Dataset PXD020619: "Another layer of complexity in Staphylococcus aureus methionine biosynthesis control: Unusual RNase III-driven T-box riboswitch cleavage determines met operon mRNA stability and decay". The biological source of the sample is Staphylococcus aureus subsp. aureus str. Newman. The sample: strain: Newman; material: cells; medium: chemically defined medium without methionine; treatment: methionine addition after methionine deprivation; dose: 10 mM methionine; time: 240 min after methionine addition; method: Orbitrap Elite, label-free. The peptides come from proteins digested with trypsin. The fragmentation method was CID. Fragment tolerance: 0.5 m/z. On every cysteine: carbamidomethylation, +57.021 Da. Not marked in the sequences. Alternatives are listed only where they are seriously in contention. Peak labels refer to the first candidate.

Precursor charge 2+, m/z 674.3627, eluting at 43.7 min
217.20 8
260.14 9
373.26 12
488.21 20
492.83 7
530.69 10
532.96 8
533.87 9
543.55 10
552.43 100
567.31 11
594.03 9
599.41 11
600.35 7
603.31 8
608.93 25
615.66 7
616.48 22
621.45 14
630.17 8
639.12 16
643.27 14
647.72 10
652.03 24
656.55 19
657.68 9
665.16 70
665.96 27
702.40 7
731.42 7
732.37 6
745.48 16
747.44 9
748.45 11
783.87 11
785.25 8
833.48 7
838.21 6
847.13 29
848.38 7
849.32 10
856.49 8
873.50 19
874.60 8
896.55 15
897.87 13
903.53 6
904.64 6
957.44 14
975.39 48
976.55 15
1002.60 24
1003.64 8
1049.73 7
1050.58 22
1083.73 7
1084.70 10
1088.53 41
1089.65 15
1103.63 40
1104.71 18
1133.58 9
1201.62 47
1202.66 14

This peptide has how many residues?
11 residues long.

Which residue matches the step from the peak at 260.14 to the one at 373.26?
The gap is 113.12, which matches leucine or isoleucine (L/I), residue mass 113.08.

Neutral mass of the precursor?
1346.711 Da, i.e. (m/z − 1.00728) × 2.

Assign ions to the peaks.
552.43 y9++
665.16 parent-H2O++
975.39 b8
1201.62 b10
1088.53 b9
1103.63 y9
608.93 y10++
1002.60 y8
616.48 y5
488.21 y4 or b8++
873.50 y7
1104.71 y9 iso1
745.48 y6
976.55 b8 iso1
1089.65 b9 iso1
1202.66 b10 iso1
957.44 b8-H2O
373.26 y3
599.41 y5-NH3
260.14 y2
603.31 b5
874.60 y7 iso1
1003.64 y8 iso1
217.20 a2
856.49 y7-NH3
492.83 y8-H2O++
732.37 b6

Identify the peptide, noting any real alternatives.
1. MLTEQEKDIIK [99%]

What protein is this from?
nitric oxide dioxygenase (NWMN_0175, A0A0H3K6G1), residues 1 to 11.